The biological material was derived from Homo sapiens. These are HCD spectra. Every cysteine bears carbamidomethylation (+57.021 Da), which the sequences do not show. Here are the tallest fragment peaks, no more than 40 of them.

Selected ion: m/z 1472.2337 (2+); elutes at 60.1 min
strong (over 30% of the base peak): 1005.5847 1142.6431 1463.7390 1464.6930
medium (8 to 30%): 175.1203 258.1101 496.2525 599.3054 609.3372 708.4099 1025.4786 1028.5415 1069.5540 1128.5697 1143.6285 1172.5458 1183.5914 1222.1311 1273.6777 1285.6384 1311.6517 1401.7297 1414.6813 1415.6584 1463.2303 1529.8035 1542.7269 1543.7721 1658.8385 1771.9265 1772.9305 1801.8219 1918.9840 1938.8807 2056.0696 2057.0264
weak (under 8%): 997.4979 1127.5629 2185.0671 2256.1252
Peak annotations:
- 175.1203: y_1
- 496.2525: y_4
- 609.3372: y_5
- 708.4099: y_6
- 1005.5847: y_9
- 1142.6431: y_10
- 1273.6777: y_11
- 1401.7297: y_12
- 1529.8035: y_13
- 1658.8385: y_14
- 1771.9265: y_15
- 1918.9840: y_16
- 2056.0696: y_17
- 1028.5415: y_17++
- 2185.0671: y_18
- 2256.1252: y_19
- 1128.5697: y_19++
- 258.1101: b_3
- 1025.4786: b_10
- 1172.5458: b_11
- 1285.6384: b_12
- 1414.6813: b_13
- 1542.7269: b_14
- 1801.8219: b_16
- 1938.8807: b_17
- 1463.2303: prec-H2O++
- 1463.7390: prec-NH3++
- 1772.9305: y_15 iso1
First choice: AGEMLSVAEHFLEQQMHPTVVISAYR
Probability correct: 0.99
Competing matches: n/a
Mods: none
Chemical formula: C130H203N35O39S2
Error: +3.7 ppm
Intensity explained: 77%
Protein match: T-complex protein 1 subunit gamma (CCT3, P49368)
Protein's organism: Homo sapiens
Stretches of unproven order: A1-E3, M4-V7, P18-V20, S23-Y25